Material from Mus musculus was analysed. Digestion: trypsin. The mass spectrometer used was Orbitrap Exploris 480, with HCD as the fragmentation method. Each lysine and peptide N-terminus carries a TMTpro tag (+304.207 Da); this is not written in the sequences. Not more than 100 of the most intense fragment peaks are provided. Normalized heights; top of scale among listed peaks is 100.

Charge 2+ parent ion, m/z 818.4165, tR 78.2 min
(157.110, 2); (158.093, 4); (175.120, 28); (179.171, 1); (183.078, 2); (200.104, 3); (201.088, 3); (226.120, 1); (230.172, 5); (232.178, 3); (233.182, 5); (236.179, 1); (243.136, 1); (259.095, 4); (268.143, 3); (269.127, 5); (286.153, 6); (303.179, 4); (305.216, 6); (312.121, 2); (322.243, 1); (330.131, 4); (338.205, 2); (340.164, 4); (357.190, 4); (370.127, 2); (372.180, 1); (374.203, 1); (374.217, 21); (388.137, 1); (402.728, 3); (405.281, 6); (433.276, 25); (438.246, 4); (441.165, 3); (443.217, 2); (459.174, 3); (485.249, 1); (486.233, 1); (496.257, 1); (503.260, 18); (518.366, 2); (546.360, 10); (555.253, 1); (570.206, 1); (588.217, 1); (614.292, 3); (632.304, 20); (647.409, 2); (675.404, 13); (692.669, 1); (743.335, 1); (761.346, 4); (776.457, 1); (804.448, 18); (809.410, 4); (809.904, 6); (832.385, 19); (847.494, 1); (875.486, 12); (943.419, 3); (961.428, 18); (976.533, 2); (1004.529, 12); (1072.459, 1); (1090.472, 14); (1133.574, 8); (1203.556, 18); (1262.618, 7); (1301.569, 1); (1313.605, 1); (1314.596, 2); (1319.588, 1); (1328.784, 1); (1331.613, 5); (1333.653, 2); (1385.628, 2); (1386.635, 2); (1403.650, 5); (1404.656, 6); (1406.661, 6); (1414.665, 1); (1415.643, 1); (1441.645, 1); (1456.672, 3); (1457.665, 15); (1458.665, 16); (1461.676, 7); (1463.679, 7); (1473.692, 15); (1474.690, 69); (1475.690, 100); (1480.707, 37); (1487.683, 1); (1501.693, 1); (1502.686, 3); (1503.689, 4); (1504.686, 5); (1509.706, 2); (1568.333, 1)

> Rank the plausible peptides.
QLEEAEEEAQR (confidence 99%)

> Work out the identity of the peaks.
- 175.120: y1
- 433.276: b1
- 374.217: y3
- 632.304: y5
- 832.385: y7
- 961.428: y8
- 503.260: y4
- 804.448: b4
- 1203.556: y10
- 1090.472: y9
- 675.404: b3
- 1004.529: b6
- 875.486: b5
- 546.360: b2
- 1133.574: b7
- 1262.618: b8
- 809.904: precursor-17^2+
- 305.216: whole tag
- 405.281: a1
- 286.153: y2-17
- 259.095: internal EE
- 761.346: y6
- 158.093: y1-17
- 330.131: internal EEA
- 303.179: y2
- 357.190: y3-17
- 809.410: precursor-18^2+
- 200.104: internal AQ
- 943.419: y8-18
- 201.088: internal EA
- 459.174: internal EEAE
- 614.292: y5-18
- 1333.653: b9
- 312.121: internal EEA-18
- 370.127: internal EEE-18
- 647.409: a3
- 183.078: internal EA-18
- 518.366: a2
- 976.533: a6
- 157.110: y1-18
- 443.217: internal LEEA
- 847.494: a5
- 743.335: y6-18
- 1072.459: y9-18
- 372.180: internal LEE
- 776.457: a4
- 485.249: y4-18
- 243.136: internal LE
- 486.233: y4-17
- 388.137: internal EEE